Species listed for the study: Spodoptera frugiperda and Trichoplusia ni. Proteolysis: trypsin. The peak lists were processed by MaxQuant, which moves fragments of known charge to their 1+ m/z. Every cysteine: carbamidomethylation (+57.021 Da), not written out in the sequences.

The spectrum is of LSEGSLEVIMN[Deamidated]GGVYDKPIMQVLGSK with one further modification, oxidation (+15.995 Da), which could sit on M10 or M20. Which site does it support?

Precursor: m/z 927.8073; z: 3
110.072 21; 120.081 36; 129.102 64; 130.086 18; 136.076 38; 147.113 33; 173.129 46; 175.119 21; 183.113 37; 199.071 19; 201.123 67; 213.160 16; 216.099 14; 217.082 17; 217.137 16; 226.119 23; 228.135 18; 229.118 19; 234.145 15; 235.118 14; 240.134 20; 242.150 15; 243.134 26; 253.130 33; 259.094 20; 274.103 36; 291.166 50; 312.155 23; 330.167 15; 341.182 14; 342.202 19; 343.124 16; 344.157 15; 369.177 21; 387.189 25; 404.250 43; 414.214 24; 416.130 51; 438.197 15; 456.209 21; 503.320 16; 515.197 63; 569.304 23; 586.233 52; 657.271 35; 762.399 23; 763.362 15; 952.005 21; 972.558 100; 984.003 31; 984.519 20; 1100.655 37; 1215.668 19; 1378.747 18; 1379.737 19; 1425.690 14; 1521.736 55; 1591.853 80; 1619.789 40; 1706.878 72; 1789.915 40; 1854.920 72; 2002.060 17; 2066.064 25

Looking at y9 at 972.558, y15 at 1591.853 and y16 at 1706.878, the match is with M10, not with M20. The modification is assigned to M10: LSEGSLEVIM[Oxidation]N[Deamidated]GGVYDKPIMQVLGSK.

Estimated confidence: 0.98
Fragment ions: 129.10 (y1-H2O) | 130.09 (y1-NH3) | 136.08 (Y immonium) | 147.11 (y1) | 173.13 (a2) | 183.11 (b2-H2O) | 199.07 (internal SE-H2O) | 201.12 (b2) | 213.16 (internal VI) | 217.08 (internal SE) | 228.14 (internal QV) | 229.12 (internal EV) | 234.15 (y2) | 243.13 (internal LE) | 274.10 (internal SEG) | 291.17 (y3) | 312.16 (b3-H2O) | 330.17 (b3) | 341.18 (internal DKP) | 342.20 (internal LEV) | 369.18 (b4-H2O) | 387.19 (b4) | 404.25 (y4) | 456.21 (b5-H2O) | 503.32 (y5) | 952.01 (y18-CH4SO++) | 972.56 (y9) | 984.00 (y18++) | 1100.66 (y10) | 1215.67 (y11) | 1378.75 (y12) | 1591.85 (y15) | 1706.88 (y16) | 1789.92 (y17-CH4SO) | 2002.06 (y19-CH4SO) | 2066.06 (y19)